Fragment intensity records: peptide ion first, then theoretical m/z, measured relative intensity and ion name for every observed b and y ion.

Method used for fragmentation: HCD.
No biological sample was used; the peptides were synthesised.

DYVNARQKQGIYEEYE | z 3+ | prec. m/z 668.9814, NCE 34
148.060|100.00 [y1]
279.098|57.62 [b2]
311.124|45.34 [y2]
378.166|9.01 [b3]
440.166|0.91 [y3]
488.254|0.52 [b8²⁺]
492.209|2.47 [b4]
552.283|2.09 [b9²⁺]
563.246|2.63 [b5]
580.794|3.66 [b10²⁺]
637.336|5.74 [b11²⁺]
718.868|2.29 [b12²⁺]
719.347|7.51 [b6]
757.368|0.91 [y12²⁺]
783.389|4.10 [b13²⁺]
814.389|2.36 [y13²⁺]
847.406|5.47 [b7]
847.910|6.84 [b14²⁺]
863.923|2.98 [y14²⁺]
929.442|1.46 [b15²⁺]
975.501|3.29 [b8]
1103.559|2.19 [b9]
1160.581|1.25 [b10]
1273.665|1.32 [b11]

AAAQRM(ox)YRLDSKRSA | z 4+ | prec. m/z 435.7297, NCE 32
143.081|12.29 [b2]
177.087|1.05 [y2]
214.119|0.70 [b3]
231.145|1.42 [y4²⁺]
274.661|32.13 [y5²⁺]
333.188|7.31 [y3]
461.283|3.55 [y4]
466.914|1.54 [y11³⁺]
509.600|17.60 [y12³⁺]
521.944|3.31 [b13³⁺]
533.279|98.34 [y13³⁺]
539.285|1.12 [b9²⁺]
548.299|12.85 [y9²⁺]
548.315|12.85 [y5]
550.955|4.56 [b14³⁺]
556.958|100.00 [y14³⁺]
596.798|17.70 [b10²⁺]
621.817|2.00 [y10²⁺]
663.342|1.48 [y6]
776.426|2.18 [y7]

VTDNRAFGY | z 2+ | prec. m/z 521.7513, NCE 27
182.081|55.62 [y1]
201.123|29.76 [b2]
239.103|36.33 [y2]
386.171|6.62 [y3]
472.217|6.73 [y8²⁺]
586.294|6.38 [b5]
613.309|4.71 [y5]
657.331|13.70 [b6]
727.352|23.47 [y6]
804.400|34.81 [b7]
842.379|100.00 [y7]
861.421|26.95 [b8]
943.427|82.03 [y8]

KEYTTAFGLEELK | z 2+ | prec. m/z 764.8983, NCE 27
147.113|31.89 [y1]
258.145|21.25 [b2]
260.197|49.44 [y2]
389.239|13.87 [y3]
421.208|26.04 [b3]
506.261|2.96 [b9²⁺]
518.282|16.24 [y4]
522.256|15.85 [b4]
570.782|5.25 [b10²⁺]
623.304|11.72 [b5]
631.366|5.82 [y5]
635.304|8.09 [b11²⁺]
636.330|2.24 [y11²⁺]
688.388|39.57 [y6]
691.846|1.88 [b12²⁺]
694.341|21.68 [b6]
835.456|48.99 [y7]
841.409|17.89 [b7]
898.430|6.83 [b8]
906.493|40.64 [y8]
1007.541|54.67 [y9]
1011.515|12.25 [b9]
1108.589|54.93 [y10]
1140.557|17.41 [b10]
1269.600|38.48 [b11]
1271.652|100.00 [y11]
1382.684|25.95 [b12]
1400.694|65.17 [y12]

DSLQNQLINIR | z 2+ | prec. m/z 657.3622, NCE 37
175.119|43.21 [y1]
203.066|21.89 [b2]
288.203|19.90 [y2]
316.150|9.09 [b3]
402.246|69.58 [y3]
444.209|4.08 [b4]
515.330|67.24 [y4]
558.252|4.10 [b5]
628.414|61.77 [y5]
686.310|2.43 [b6]
756.473|38.48 [y6]
799.394|0.87 [b7]
870.516|100.00 [y7]
998.574|43.07 [y8]
1111.658|3.27 [y9]

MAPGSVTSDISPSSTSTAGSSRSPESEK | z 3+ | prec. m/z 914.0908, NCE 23
147.113|3.11 [y1]
203.085|12.98 [b2]
276.155|1.06 [y2]
295.145|0.89 [y5²⁺]
300.138|3.27 [b3]
357.159|5.19 [b4]
363.187|5.27 [y3]
444.191|5.49 [b5]
532.254|1.28 [y10²⁺]
543.260|12.27 [b6]
567.773|2.08 [y11²⁺]
589.283|1.11 [y5]
661.813|2.11 [y13²⁺]
676.315|1.06 [y6]
712.337|1.11 [y14²⁺]
731.339|1.41 [b8]
799.369|1.05 [y16²⁺]
847.895|40.47 [y17²⁺]
891.411|51.58 [y18²⁺]
947.953|34.02 [y19²⁺]
959.450|3.51 [b10]
1005.467|26.51 [y20²⁺]
1006.480|12.87 [y9]
1046.482|2.94 [b11]
1048.983|54.39 [y21²⁺]
1063.501|4.14 [y10]
1099.506|100.00 [y22²⁺]
1134.539|1.52 [y11]
1149.041|23.81 [y23²⁺]
1192.557|13.28 [y24²⁺]
1221.067|20.68 [y25²⁺]
1235.586|1.88 [y12]
1269.594|37.84 [y26²⁺]
1305.112|2.44 [y27²⁺]
1322.618|1.56 [y13]
1423.666|1.14 [y14]
1694.783|2.63 [y17]

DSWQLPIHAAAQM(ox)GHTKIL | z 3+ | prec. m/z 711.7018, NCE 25
132.102|17.29 [y1]
203.066|7.46 [b2]
245.186|17.22 [y2]
373.281|6.21 [y3]
389.146|8.21 [b3]
517.204|19.32 [b4]
524.764|4.88 [b9²⁺]
630.288|20.01 [b5]
647.340|11.91 [y12²⁺]
752.409|100.00 [y14²⁺]
808.951|52.25 [y15²⁺]
872.980|37.57 [y16²⁺]
944.960|20.78 [b17²⁺]
966.020|17.94 [y17²⁺]
1001.502|12.67 [b18²⁺]

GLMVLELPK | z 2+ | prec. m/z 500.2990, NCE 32
147.113|35.13 [y1]
171.113|37.72 [b2]
244.166|100.00 [y2]
302.153|33.74 [b3]
357.250|25.93 [y3]
401.222|12.51 [b4]
415.246|7.42 [y7²⁺]
486.292|18.10 [y4]
599.376|91.31 [y5]
698.445|90.92 [y6]
829.485|70.07 [y7]

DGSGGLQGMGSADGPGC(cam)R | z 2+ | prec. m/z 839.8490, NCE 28
173.056|0.63 [b2]
175.119|5.16 [y1]
260.088|1.46 [b3]
317.109|1.78 [b4]
335.150|2.68 [y2]
374.131|10.75 [b5]
392.171|1.90 [y3]
487.215|19.32 [b6]
489.224|14.86 [y4]
546.245|52.98 [y5]
596.745|8.30 [y12²⁺]
615.273|18.18 [b7]
653.287|7.03 [y13²⁺]
661.272|19.36 [y6]
672.295|7.43 [b8]
681.798|4.17 [y14²⁺]
710.309|7.32 [y15²⁺]
732.309|16.61 [y7]
753.825|4.61 [y16²⁺]
782.336|1.71 [y17²⁺]
803.335|12.48 [b9]
819.341|15.83 [y8]
860.357|2.94 [b10]
876.363|78.42 [y9]
947.389|2.71 [b11]
1007.403|20.18 [y10]
1018.426|2.04 [b12]
1064.425|100.00 [y11]
1133.453|4.03 [b13]
1190.474|1.65 [b14]
1192.483|41.50 [y12]
1305.567|4.31 [y13]
1362.589|2.87 [y14]
1419.610|1.59 [y15]

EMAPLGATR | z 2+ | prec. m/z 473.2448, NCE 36
175.119|13.44 [y1]
261.090|16.32 [b2]
276.167|4.66 [y2]
307.685|29.71 [y6²⁺]
347.204|4.61 [y3]
404.225|81.25 [y4]
517.309|54.15 [y5]
614.362|100.00 [y6]
685.399|40.33 [y7]
816.440|2.29 [y8]

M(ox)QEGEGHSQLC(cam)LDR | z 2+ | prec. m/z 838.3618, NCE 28
175.119|56.88 [y1]
276.101|41.14 [b2]
290.146|18.62 [y2]
403.230|10.02 [y3]
405.144|29.88 [b3]
462.165|5.66 [b4]
543.261|10.45 [y9²⁺]
563.261|44.70 [y4]
591.208|7.14 [b5]
636.294|35.62 [y11²⁺]
676.345|26.73 [y5]
700.815|32.84 [y12²⁺]
785.288|22.61 [b7]
804.403|30.79 [y6]
891.435|100.00 [y7]
1028.494|35.94 [y8]
1085.516|76.81 [y9]
1113.463|7.18 [b10]
1214.558|25.66 [y10]
1271.580|77.59 [y11]
1273.494|6.31 [b11]
1400.622|47.97 [y12]
1501.605|8.25 [b13]

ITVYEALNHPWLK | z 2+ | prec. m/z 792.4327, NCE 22
147.113|29.35 [y1]
215.139|22.90 [b2]
260.197|15.83 [y2]
314.207|13.55 [b3]
446.276|7.40 [y3]
477.271|8.06 [b4]
543.329|100.00 [y4]
554.301|6.54 [y9²⁺]
606.313|12.35 [b5]
635.833|48.07 [y10²⁺]
662.838|4.79 [b11²⁺]
677.350|18.49 [b6]
680.388|24.91 [y5]
685.367|98.73 [y11²⁺]
719.380|7.03 [b12²⁺]
735.891|49.63 [y12²⁺]
790.435|12.19 [b7]
794.431|43.75 [y6]
904.477|8.98 [b8]
907.515|30.30 [y7]
978.552|47.85 [y8]
1041.536|46.73 [b9]
1107.595|34.08 [y9]
1138.589|2.38 [b10]
1270.658|40.55 [y10]
1324.668|9.12 [b11]
1369.726|15.69 [y11]
1437.753|22.71 [b12]
1470.774|2.32 [y12]

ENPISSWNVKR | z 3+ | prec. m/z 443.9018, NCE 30
175.119|20.54 [y1]
201.645|0.80 [y3²⁺]
244.093|15.43 [b2]
303.214|11.07 [y2]
351.706|19.14 [y5²⁺]
395.222|25.20 [y6²⁺]
402.282|9.50 [y3]
438.738|100.00 [y7²⁺]
495.280|33.52 [y8²⁺]
516.325|23.62 [y4]
543.806|50.24 [y9²⁺]
702.405|16.58 [y5]
789.437|19.25 [y6]
876.469|85.99 [y7]
989.553|12.05 [y8]

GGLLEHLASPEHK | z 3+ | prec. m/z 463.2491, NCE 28
115.050|6.09 [b2]
147.113|3.98 [y1]
228.134|17.21 [b3]
255.637|4.64 [y4²⁺]
284.172|9.41 [y2]
299.153|3.52 [y5²⁺]
304.164|0.27 [b6²⁺]
334.672|0.71 [y6²⁺]
341.218|1.21 [b4]
360.706|0.31 [b7²⁺]
391.214|0.92 [y7²⁺]
396.224|0.47 [b8²⁺]
413.214|1.65 [y3]
439.740|0.65 [b9²⁺]
459.743|30.57 [y8²⁺]
510.267|15.27 [y4]
524.265|36.28 [y9²⁺]
580.807|100.00 [y10²⁺]
597.299|13.83 [y5]
607.320|2.23 [b6]
621.317|0.85 [b12²⁺]
637.349|23.05 [y11²⁺]
665.859|2.27 [y12²⁺]
668.336|15.36 [y6]
720.404|1.33 [b7]
781.420|9.42 [y7]
791.441|1.98 [b8]
878.473|1.45 [b9]
918.479|1.82 [y8]
1047.522|0.52 [y9]